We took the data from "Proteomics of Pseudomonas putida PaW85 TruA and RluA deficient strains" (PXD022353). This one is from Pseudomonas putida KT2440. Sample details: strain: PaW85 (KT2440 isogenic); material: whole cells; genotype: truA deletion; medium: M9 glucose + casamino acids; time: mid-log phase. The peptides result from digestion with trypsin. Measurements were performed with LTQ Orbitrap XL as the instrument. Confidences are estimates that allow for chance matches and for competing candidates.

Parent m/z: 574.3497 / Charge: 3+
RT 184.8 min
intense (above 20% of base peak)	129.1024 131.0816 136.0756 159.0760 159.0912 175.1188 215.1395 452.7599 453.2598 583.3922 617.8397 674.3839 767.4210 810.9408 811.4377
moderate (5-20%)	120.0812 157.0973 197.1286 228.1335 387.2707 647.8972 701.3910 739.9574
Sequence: ELALNLLEKNPVVLR - 90%
Precursor mass error: +1.5 ppm
Intensity explained: 24%
Bonds covered: 5 of 14
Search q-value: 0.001
Species: Pseudomonas putida
Order taken from the database: E1-L2, A3-L4, N5-N10, P11-V12, V13-L14
What each peak is: 175.1188 y1; 387.2707 y3; 583.3922 y5; 647.8972 y11++; 739.9574 y13++; 215.1395 a2